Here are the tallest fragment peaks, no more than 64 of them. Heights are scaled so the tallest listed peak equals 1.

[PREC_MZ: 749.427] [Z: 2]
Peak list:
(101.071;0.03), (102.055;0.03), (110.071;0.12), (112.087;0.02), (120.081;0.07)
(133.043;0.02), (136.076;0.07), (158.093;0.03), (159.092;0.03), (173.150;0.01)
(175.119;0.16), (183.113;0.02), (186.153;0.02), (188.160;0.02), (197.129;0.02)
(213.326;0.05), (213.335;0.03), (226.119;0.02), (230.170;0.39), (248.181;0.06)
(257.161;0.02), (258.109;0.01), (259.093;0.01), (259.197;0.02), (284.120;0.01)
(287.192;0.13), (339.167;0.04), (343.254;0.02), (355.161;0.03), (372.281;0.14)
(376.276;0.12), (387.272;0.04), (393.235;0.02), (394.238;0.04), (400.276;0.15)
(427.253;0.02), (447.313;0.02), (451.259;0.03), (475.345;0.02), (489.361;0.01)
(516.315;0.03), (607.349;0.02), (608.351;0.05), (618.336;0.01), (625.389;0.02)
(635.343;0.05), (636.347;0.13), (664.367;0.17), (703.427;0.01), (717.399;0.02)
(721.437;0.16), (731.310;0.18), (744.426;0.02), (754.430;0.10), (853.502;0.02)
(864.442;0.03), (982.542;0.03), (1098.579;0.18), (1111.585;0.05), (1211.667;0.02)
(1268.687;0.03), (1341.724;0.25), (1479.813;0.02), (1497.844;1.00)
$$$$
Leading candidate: [TMT6plex]-GLPQEVEEIVR
Reliability: 0.99
Alternatives: none close
PTMs: a TMT 6/10/11-plex tag on the N-terminus
Matched intensity: 57%
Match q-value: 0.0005
Observed mass: 1496.839 Da
Stretches of unproven order: P3-Q4, I9-V10
Ions assigned: 1497.844: prec, 230.170: tag ion, 1098.579: y9, 175.119: y1, 400.276: b2, 372.281: a2, 287.192: b1, 754.430: b5, 1111.585: b8, 387.272: y3, 158.093: y1-NH3, 102.055: Imm-E, 355.161: int(PQE), 516.315: y4, 101.071: Imm-Q, 982.542: b7, 744.426: y6, 625.389: b4, 259.197: a1, 112.087: Imm-R-NH3, 853.502: b6, 1211.667: y10, 257.161: y2-NH3

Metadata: Sample from Homo sapiens. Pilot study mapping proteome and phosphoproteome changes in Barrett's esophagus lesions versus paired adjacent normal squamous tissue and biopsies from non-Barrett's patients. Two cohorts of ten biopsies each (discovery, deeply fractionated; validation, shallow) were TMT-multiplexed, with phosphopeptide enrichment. Sample details: material: esophageal biopsy; multiplexed: Barrett's esophagus, paired adjacent normal and non-Barrett's control biopsies. Proteins were proteolysed with trypsin. The mass spectrometer used for acquisition was Q Exactive HF-X. Fragments with a clear isotope pattern were recalculated as singly charged ions.